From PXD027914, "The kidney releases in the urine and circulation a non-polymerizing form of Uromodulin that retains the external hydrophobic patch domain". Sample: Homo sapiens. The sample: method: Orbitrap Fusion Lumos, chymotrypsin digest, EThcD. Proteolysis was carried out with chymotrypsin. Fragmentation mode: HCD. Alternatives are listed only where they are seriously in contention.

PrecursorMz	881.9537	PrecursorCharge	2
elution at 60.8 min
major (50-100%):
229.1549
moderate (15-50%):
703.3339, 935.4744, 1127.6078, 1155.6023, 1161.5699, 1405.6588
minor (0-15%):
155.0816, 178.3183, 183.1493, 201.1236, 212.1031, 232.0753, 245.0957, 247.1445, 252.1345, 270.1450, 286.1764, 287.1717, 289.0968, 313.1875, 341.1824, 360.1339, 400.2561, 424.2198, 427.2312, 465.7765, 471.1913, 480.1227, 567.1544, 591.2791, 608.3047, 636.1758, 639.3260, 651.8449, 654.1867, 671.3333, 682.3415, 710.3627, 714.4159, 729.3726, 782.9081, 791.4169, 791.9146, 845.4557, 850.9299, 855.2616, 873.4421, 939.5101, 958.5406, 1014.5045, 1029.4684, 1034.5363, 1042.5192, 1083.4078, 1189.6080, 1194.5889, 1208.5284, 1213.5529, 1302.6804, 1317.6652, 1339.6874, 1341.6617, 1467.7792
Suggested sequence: VNERVMPICLPSKNY
Posterior probability: 99%
Runners-up: none
Mods: none
Formula: C77H127N21O22S2
Precursor mass error: +1.3 ppm
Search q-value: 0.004
Protein: Haptoglobin-related protein (HPR, P00739)
Species: Homo sapiens
Stretches of unproven order: V1-M6, P7-I8, P11-S12
Identified fragments:
  424.2198 y3
  591.2791 y5-NH3
  608.3047 y5
  729.3726 b6
  782.9081 b14-NH3^2
  791.4169 b14^2
  791.9146 b14^2 13C
  873.4421 p-NH3^2
  939.5101 b8
  1034.5363 y9
  1042.5192 b9
  1127.6078 a10
  1155.6023 b10
  1339.6874 b12
  1467.7792 b13